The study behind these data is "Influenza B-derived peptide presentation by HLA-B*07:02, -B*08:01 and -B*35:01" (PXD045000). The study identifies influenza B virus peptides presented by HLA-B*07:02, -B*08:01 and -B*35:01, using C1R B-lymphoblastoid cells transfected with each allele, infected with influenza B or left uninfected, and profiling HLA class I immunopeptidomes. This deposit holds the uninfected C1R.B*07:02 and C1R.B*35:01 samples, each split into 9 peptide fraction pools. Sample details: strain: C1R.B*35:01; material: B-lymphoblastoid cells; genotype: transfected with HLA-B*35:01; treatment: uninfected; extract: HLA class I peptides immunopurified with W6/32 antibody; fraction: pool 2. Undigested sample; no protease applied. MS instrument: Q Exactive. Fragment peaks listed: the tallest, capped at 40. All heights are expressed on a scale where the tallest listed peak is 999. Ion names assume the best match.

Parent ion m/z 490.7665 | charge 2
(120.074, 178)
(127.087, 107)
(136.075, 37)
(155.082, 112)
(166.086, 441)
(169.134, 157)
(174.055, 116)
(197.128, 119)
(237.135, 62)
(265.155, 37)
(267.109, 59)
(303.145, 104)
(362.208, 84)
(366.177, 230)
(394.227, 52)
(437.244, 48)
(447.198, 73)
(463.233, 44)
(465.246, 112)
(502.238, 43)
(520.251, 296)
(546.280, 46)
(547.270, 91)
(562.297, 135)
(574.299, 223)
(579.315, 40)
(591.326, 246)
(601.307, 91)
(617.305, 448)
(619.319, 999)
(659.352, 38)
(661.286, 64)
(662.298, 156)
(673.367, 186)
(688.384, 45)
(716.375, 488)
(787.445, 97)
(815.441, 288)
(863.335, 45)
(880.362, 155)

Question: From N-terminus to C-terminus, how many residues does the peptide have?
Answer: The peptide is 9 residues long.

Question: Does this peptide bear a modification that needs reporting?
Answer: No.

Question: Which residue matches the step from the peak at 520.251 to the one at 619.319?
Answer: The separation is 99.068, consistent with valine (V) at residue mass 99.068.

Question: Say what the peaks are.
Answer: 166.086 = y1 +F, 265.155 = y2 +V, 362.208 = y3 +P, 155.082 = b2 +GP, 520.251 = b5 +VEH, 619.319 = b6 +V, 716.375 = b7 +P, 815.441 = b8 +V, 502.238 = b5-H2O, 601.307 = b6-H2O, 127.087 = a2, 591.326 = a6, 787.445 = a8, 169.134 = int(PV-CO), 197.128 = int(PV), 237.135 = int(HV), 267.109 = int(EH), 366.177 = int(VEH), 463.233 = int(PVEH), 465.246 = int(VEHV), 562.297 = int(PVEHV), 659.352 = int(PVEHVP)

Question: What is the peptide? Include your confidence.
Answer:
#1 GPVEHVPVF (0.99)

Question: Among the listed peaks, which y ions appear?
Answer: y1, y2 and y3.

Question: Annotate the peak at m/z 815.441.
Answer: m/z 815.441: b8, the first 8 residues (GPVEHVPV), charge 1+.

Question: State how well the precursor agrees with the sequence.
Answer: We calculate m/z 490.7636, so the error is +5.8 ppm.

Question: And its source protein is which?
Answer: Nucleoprotein TPR (TPR, P12270), residues 1733 to 1741.